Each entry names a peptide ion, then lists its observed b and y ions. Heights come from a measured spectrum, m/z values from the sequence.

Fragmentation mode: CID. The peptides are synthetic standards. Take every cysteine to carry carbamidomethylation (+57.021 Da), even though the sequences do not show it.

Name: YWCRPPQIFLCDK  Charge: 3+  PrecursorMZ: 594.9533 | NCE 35
[
262.140;1 y2
268.131;1 y4++
350.150;10 b2
382.171;1 b5++
398.207;1 y6++
422.170;1 y3
430.697;1 b6++
462.236;1 y7++
494.727;3 b7++
510.181;3 b3
510.763;2 y8++
535.254;2 y4
551.269;4 b8++
559.289;3 y9++
624.803;2 b9++
637.340;14 y10++
666.282;1 b4
681.345;1 b10++
682.323;4 y5
717.355;100 y11++
763.334;3 b5
795.407;2 y6
810.395;12 y12++
818.874;2 b12++
860.387;1 b6
988.446;2 b7
1020.518;1 y8
1101.530;1 b8
1117.571;1 y9
1361.682;1 b10
]

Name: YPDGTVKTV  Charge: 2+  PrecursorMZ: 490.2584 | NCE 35
[
219.134;14 y2
261.123;12 b2
274.176;1 y5++
347.229;7 y3
360.200;1 y7++
376.150;10 b3
381.195;1 b7++
408.727;100 y8++
431.719;17 b8++
433.172;3 b4
446.297;6 y4
534.219;2 b5
547.345;3 y5
604.366;15 y6
633.288;8 b6
719.393;37 y7
761.383;29 b7
816.446;13 y8
862.430;3 b8
]

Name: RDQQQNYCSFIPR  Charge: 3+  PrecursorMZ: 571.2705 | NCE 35
[
175.119;6 y1
193.132;1 y3++
264.630;2 b4++
272.135;58 b2
272.172;58 y2
310.182;4 y5++
385.256;43 y3
385.681;43 b6++
390.197;20 y6++
400.194;7 b3
467.212;100 b7++
471.729;22 y7++
528.253;20 b4
528.750;20 y8++
532.324;32 y4
547.228;55 b8++
590.744;16 b9++
592.779;6 y9++
619.356;69 y5
656.311;26 b5
664.278;24 b10++
720.820;64 b11++
720.838;64 y11++
769.346;4 b12++
770.354;23 b6
778.352;1 y12++
779.387;60 y6
933.417;12 b7
942.450;10 y7
1056.493;5 y8
1093.448;1 b8
1180.480;1 b9
1184.552;1 y9
1312.610;1 y10
1327.548;1 b10
]

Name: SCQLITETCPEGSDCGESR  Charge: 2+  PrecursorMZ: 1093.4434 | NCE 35
[
376.129;4 b3
391.194;1 y3
448.215;5 y4
489.213;22 b4
547.214;1 y10++
602.297;22 b5
608.246;35 y5
627.230;1 y11++
677.754;1 y12++
703.344;8 b6
723.273;15 y6
742.275;2 y13++
792.799;2 y14++
810.305;12 y7
832.387;14 b7
849.341;4 y15++
867.326;56 y8
905.883;3 y16++
933.435;18 b8
969.912;12 y17++
996.369;6 y9
1093.422;1 y10
1093.465;1 b9
1190.518;1 b10
1253.452;81 y11
1319.561;12 b11
1354.500;72 y12
1376.582;4 b12
1463.614;4 b13
1483.542;39 y13
1578.641;5 b14
1584.590;100 y14
1697.674;18 y15
1738.672;3 b15
1795.693;1 b16
1810.758;6 y16
1924.736;5 b17
1938.817;1 y17
]

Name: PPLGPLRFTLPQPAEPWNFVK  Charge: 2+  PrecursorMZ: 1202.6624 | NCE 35
[
365.218;1 b4
393.250;2 y3
462.271;1 b5
507.293;5 y4
575.355;1 b6
595.358;1 b11++
608.311;1 y10++
659.388;2 b12++
693.372;2 y5
707.914;1 b13++
713.380;1 y12++
731.456;4 b7
743.432;3 b14++
763.904;1 y13++
790.425;68 y6
807.954;5 b15++
837.438;1 y14++
856.480;2 b16++
878.525;5 b8
915.489;1 y15++
919.467;8 y7
949.520;2 b17++
979.572;9 b9
990.504;2 y8
1020.557;6 y17++
1049.068;16 y18++
1087.557;40 y9
1092.656;52 b10
1189.709;3 b11
1215.616;1 y10
1312.668;43 y11
1317.768;56 b12
1414.821;2 b13
1425.753;6 y12
1485.858;18 b14
1526.800;3 y13
1614.900;100 b15
1673.869;3 y14
1711.953;1 b16
1829.970;2 y15
1898.032;3 b17
1943.054;1 y16
]

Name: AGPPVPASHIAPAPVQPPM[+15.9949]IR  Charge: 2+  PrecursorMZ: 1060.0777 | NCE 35
[
323.171;1 b4
422.240;8 b5
435.238;1 y3
464.256;2 b10++
519.293;1 b6
532.291;2 y4
548.301;4 b12++
561.310;1 y10++
590.330;3 b7
596.829;1 y11++
629.344;31 y5
632.346;1 b14++
653.371;1 y12++
677.362;4 b8
757.403;11 y6
765.417;2 y14++
794.436;1 b17++
814.421;20 b9
849.461;60 y16++
856.471;2 y7
916.480;1 b19++
927.505;67 b10
947.522;7 y18++
953.524;39 y8
973.022;1 b20++
996.048;95 y19++
998.542;90 b11
1024.559;13 y20++
1024.561;13 y9
1095.595;3 b12
1121.614;100 y10
1166.632;33 b13
1192.651;80 y11
1263.684;2 b14
1305.735;24 y12
1362.753;22 b15
1442.794;14 y13
1490.811;59 b16
1529.826;8 y14
1587.864;2 b17
1600.863;2 y15
1684.917;1 b18
1697.916;27 y16
1796.984;1 y17
1831.952;1 b19
1894.037;3 y18
1945.036;4 b20
]

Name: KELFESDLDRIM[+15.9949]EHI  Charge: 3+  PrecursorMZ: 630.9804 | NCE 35
[
186.118;1 b3++
258.145;5 b2
269.161;6 y2
273.123;1 y4++
324.174;1 b5++
371.229;5 b3
398.203;5 y3
407.716;10 y6++
425.203;5 b7++
465.229;6 y7++
518.297;13 b4
521.771;27 y8++
539.259;8 b9++
545.239;8 y4
579.285;12 y9++
617.309;26 b10++
622.801;31 y10++
647.340;5 b5
658.323;4 y5
673.851;5 b11++
687.322;17 y11++
734.372;5 b6
747.369;16 b12++
760.856;48 y12++
811.890;13 b13++
814.424;7 y6
817.398;96 y13++
849.399;33 b7
880.420;74 b14++
881.919;100 y14++
929.451;4 y7
962.483;1 b8
1042.535;5 y8
1077.510;5 b9
1157.562;1 y9
1244.594;1 y10
1346.695;1 b11
1373.637;1 y11
1520.705;1 y12
1622.773;1 b13
]

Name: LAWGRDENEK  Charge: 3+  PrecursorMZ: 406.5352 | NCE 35
[
147.113;1 y1
185.128;42 b2
292.669;1 b5++
317.638;1 y5++
350.182;1 b6++
371.208;3 b3
390.198;1 y3
395.688;1 y6++
424.199;26 y7++
519.241;4 y4
536.246;1 b9++
552.757;100 y9++
584.330;1 b5
634.268;1 y5
828.400;1 b7
942.443;1 b8
]

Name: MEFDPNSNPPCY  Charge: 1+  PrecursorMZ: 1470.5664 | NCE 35
[
439.165;4 y3
523.186;1 b4
536.217;100 y4
620.238;1 b5
650.260;6 y5
734.281;1 b6
737.292;2 y6
821.313;3 b7
851.335;1 y7
935.356;21 b8
948.388;33 y8
1032.409;9 b9
1063.415;4 y9
1129.462;1 b10
1210.483;3 y10
1289.493;8 b11
1339.526;1 y11
]